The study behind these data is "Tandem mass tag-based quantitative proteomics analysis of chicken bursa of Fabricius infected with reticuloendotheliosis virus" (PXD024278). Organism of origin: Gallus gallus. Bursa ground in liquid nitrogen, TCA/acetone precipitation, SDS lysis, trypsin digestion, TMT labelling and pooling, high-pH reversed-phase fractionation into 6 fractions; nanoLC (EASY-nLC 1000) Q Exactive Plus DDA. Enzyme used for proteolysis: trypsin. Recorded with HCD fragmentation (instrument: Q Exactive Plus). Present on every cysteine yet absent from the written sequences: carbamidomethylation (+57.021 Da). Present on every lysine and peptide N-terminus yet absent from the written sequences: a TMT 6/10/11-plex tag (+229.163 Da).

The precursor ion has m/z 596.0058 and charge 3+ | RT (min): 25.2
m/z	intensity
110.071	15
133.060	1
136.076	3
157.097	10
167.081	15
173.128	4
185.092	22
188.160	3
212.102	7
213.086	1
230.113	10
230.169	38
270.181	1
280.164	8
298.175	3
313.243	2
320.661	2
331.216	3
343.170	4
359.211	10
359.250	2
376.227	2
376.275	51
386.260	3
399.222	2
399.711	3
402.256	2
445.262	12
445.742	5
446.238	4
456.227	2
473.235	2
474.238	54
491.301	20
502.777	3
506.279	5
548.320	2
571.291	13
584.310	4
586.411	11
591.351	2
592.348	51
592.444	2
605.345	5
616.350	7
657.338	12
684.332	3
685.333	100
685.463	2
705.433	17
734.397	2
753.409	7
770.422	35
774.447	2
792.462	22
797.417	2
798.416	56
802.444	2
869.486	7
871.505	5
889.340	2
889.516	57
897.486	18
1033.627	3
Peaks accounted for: 376.275 (y1+), 491.301 (y2+), 592.348 (y3+), 705.433 (y4+), 792.462 (y5+), 889.516 (y6+), 445.262 (y6++), 359.211 (b1+), 474.238 (b2+), 571.291 (b3+), 685.333 (b4+), 798.416 (b5+), 897.486 (b6+), 359.250 (y1-NH3+), 774.447 (y5-H2O+), 871.505 (y6-H2O+), 456.227 (b2-H2O+), 331.216 (a1+), 657.338 (a4+), 770.422 (a5+), 869.486 (a6+), 157.097 (internal PS-CO), 167.081 (internal PS-H2O), 185.092 (internal PS), 212.102 (internal PN), 213.086 (internal DP), 280.164 (internal PSI-H2O), 298.175 (internal PSI), 399.222 (internal PSIT), 230.169 (tag ion)
Matches:
#1 EDPNLVPSITDK, probability 0.99
Calculated monoisotopic mass: 1784.9926 Da | Precursor mass error: +1.7 ppm | Explained intensity: 84% | From protein: Cytochrome c oxidase subunit 5B, mitochondrial (COX5B, A0A8V0Z2Y8) | Location: 150-161 | Neutral mass: 1784.996 Da | Order not shown by the fragments: none